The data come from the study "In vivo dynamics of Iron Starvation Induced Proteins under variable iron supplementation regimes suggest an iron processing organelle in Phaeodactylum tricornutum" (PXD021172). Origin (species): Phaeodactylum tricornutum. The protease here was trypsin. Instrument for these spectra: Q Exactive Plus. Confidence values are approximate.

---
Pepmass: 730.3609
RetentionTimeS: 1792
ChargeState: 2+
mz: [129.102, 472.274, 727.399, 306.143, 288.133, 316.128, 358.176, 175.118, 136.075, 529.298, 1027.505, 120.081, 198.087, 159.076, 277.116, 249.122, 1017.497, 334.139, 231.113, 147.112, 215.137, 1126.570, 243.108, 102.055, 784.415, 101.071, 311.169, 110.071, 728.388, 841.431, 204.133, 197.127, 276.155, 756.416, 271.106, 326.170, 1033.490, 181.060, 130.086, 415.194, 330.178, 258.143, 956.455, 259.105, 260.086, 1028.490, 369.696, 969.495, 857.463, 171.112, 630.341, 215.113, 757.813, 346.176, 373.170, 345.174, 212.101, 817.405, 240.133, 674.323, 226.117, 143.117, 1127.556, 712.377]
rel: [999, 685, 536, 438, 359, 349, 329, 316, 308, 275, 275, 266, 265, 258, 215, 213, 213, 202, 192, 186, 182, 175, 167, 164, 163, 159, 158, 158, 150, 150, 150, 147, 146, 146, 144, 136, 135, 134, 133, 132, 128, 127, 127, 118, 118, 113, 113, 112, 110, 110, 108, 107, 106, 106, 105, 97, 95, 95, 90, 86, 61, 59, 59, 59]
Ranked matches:
1) E[Carbamidomethyl]FVADNPGTPVEK	0.25
2) [Carbamidomethyl]-EFVADNPGTPVEK	0.10
Positional isomers that this scan does not fully resolve.
Fragment ions (first sequence):
- imm E, 102.055
- imm F, 120.081
- y1-18, 129.102
- y1-17, 130.086
- y1, 147.112
- a1, 159.076
- y2-18, 258.143
- y2, 276.155
- a2, 306.143
- b2-18, 316.128
- int PVE, 326.170
- b2, 334.139
- b3-18, 415.194
- y4, 472.274
- y6, 630.341
- y7, 727.399
- y8, 841.431
- y9, 956.455
- y10, 1027.505
- y11, 1126.570